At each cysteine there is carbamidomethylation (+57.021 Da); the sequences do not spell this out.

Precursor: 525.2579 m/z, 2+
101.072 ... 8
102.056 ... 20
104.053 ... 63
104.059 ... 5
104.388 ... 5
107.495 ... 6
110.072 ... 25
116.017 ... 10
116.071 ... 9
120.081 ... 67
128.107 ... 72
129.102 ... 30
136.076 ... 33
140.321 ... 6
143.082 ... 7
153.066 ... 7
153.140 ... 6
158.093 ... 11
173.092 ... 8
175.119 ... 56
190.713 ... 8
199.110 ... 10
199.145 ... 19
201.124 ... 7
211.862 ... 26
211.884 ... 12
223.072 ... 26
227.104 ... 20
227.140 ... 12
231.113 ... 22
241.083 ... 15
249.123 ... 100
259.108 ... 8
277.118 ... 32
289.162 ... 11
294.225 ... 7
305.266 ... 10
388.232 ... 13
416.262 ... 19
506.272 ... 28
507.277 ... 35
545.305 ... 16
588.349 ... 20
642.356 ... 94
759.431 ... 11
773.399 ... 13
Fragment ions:
175.119 y1
416.262 y3
545.305 y4
642.356 y5
773.399 y6
277.118 b2
158.093 y1-NH3
259.108 b2-H2O
102.056 a1
249.123 a2
199.110 int(PE-CO)
227.104 int(PE)
101.072 immonium Q
104.053 immonium M
120.081 immonium F
Assignment: EFMPEIQR
ID confidence: secure
Formula: C46H72N12O14S; Precursor mass error: +0.1 ppm; Bond coverage: 5 of 7; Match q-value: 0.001; Organism: Cupriavidus necator; Precursor neutral mass: 1048.501 Da; Residues the ladder does not order: E1-F2, I6-Q7

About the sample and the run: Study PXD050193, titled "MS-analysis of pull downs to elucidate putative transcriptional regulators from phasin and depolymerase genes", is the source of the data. This one is from Cupriavidus necator H16. The sample: strain: Re2058/pCB113 (derived from H16); material: promoter pull-down eluate from crude protein extract; medium: mineral salts medium with canola oil and urea; treatment: promoter DNA pull-down. Proteolysis: trypsin. The experiment used Q Exactive HF as its mass spectrometer. The peak lists were processed by MaxQuant, which moves fragments of known charge to their 1+ m/z.